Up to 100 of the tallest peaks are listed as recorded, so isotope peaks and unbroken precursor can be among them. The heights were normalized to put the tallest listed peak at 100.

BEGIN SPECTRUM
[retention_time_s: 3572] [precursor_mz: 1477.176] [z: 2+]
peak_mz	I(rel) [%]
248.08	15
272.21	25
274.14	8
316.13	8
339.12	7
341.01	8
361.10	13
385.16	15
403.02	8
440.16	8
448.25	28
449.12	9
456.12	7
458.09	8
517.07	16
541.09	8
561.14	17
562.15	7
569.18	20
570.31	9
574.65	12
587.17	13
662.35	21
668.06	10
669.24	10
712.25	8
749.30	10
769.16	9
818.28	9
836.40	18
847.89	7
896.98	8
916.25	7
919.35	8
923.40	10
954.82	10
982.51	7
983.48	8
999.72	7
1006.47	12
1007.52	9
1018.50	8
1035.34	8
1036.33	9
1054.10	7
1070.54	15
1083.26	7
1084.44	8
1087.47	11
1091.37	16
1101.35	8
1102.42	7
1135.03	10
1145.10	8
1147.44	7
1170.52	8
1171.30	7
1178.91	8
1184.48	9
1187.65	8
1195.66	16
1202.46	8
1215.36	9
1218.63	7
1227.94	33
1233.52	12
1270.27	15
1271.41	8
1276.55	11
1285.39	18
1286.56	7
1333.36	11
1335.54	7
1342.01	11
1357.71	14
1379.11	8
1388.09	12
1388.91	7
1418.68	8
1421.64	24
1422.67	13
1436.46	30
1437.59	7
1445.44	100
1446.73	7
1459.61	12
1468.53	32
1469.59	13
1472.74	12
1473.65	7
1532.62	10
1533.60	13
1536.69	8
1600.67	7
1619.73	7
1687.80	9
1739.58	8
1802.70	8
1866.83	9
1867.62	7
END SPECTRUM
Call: DGVLDSVTD[+57.0215]QDSKDSTYSM[+15.9949]SSTLSLTK
Match confidence: moderate
Runners-up: DGVLDSVTDQD[+57.0215]SKDSTYSM[+15.9949]SSTLSLTK (very low)
Positional isomers that this scan does not fully resolve.
Fragment assignments, taking the likeliest candidate: 1227.94 y22++, 1468.53 p-H2O++, 448.25 y4, 272.21 b3, 1421.64 y13, 662.35 y6, 569.18 b6-H2O, 836.40 y8, 248.08 y2, 385.16 b4, 1070.54 y10, 361.10 y3, 587.17 b6, 1422.67 y13 iso1, 1233.52 y11, 1087.47 b10, 1532.62 b14, 749.30 y7, 570.31 b6-H2O iso1, 449.12 y4 iso1, 1866.83 y17, 1184.48 b11-H2O, 1536.69 y14, 983.48 y9, 1202.46 b11, 1218.63 y22-H2O++, 1619.73 b15

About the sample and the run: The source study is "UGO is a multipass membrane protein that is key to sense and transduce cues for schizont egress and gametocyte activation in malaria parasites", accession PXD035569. Sample organism: Plasmodium berghei ANKA. Protein cleavage by trypsin. The measurements were made on Orbitrap Fusion Lumos. Low-resolution MS/MS; allow 0.5 m/z on fragment masses.